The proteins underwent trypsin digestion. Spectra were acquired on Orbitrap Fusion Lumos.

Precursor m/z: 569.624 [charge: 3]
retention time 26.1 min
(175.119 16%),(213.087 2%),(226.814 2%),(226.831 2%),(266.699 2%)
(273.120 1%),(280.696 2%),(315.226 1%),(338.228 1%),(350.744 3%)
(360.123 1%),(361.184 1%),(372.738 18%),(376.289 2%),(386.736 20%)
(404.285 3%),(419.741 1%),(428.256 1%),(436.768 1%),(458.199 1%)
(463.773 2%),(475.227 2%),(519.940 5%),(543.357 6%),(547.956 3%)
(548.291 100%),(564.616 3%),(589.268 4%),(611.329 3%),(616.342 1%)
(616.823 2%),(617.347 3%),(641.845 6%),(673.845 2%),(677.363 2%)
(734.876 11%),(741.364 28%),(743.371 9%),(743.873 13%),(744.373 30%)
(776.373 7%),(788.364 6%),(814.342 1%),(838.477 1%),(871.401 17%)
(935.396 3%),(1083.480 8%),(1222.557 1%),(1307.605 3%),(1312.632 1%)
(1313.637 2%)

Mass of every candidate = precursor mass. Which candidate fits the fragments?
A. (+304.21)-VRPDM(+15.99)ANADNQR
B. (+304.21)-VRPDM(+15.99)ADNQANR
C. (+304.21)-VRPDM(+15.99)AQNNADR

Choice C, (+304.21)-VRPDM(+15.99)AQNNADR.

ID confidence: 0.99
Peak labels: y_1 (175.119), y_3 (361.184), y_4 (475.227), y_5 (589.268), y_7 (788.364), y_8 (935.396), b_1 (404.285), b_2++ (280.696), b_4++ (386.736), b_8++ (616.823), b_9++ (673.845), y_2-NH3 (273.120), y_4-NH3 (458.199), y_8-CH4SO (871.401), y_10-CH4SO (1083.480), b_2-NH3 (543.357), a_1 (376.289), prec-CH4SO+++ (548.291)